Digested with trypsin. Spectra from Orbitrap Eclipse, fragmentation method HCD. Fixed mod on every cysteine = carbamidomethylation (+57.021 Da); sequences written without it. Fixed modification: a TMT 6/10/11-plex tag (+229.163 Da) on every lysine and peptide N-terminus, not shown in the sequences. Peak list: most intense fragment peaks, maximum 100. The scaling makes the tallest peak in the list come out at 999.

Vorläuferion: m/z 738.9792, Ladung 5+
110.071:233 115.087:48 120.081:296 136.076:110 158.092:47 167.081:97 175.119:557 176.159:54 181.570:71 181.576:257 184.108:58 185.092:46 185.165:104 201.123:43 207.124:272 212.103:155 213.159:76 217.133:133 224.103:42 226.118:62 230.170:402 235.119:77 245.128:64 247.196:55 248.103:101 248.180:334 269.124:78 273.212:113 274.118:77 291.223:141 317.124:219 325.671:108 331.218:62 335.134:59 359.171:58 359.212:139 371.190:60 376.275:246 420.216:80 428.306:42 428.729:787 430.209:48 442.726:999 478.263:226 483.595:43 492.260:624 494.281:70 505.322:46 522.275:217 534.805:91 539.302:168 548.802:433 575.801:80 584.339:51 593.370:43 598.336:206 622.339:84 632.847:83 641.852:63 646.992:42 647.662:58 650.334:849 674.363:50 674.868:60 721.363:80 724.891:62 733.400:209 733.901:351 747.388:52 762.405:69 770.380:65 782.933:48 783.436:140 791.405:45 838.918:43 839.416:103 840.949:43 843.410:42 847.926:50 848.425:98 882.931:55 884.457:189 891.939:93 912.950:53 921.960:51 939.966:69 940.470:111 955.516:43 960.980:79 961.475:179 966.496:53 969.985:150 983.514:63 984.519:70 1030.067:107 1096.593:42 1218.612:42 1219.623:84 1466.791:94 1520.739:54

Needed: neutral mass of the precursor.
Applying (m/z − 1.00728) × 5 yields 3689.860 Da.

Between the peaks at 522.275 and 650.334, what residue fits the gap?
Here the gap is 128.059, a match for glutamine (Q) with its residue mass of 128.059.

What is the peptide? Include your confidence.
EYQPHVIVSTTGPNPFNTLTDRELEEYRR - very strong

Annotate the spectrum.
175.119	y1
331.218	y2
494.281	y3
575.801	y8++
847.926	y13++
969.985	y15++
646.992	y15+++
359.212	b1
522.275	b2
650.334	b3
747.388	b4
442.726	b5++
983.514	b6
492.260	b6++
1096.593	b7
548.802	b7++
598.336	b8++
641.852	b9++
158.092	y1-NH3
848.425	y6-NH3
838.918	y13-H2O++
839.416	y13-NH3++
912.950	y14-NH3++
960.980	y15-H2O++
961.475	y15-NH3++
966.496	b6-NH3
632.847	b9-H2O++
1466.791	b11-H2O
733.901	b11-H2O++
762.405	b12-H2O++
622.339	a3
955.516	a6
184.108	int PN-CO
185.165	int VI-CO
207.124	int PH-CO
212.103	int PN
213.159	int VI
217.133	int PF-CO
226.118	int QP
235.119	int PH
245.128	int PF
269.124	int GPN
359.171	int NPF
110.071	H immonium
120.081	F immonium
136.076	Y immonium
230.170	whole tag
984.519	b6 isotope

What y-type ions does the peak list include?
y1, y2, y3, y8, y13 and y15.

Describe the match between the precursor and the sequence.
The calculated m/z comes out at 738.9801, for an error of -1.2 ppm.

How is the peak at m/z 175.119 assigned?
m/z 175.119 is labelled y1, which refers to the last residue (R), charge 1+.

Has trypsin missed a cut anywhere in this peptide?
Missed after R22 and R28; count 2.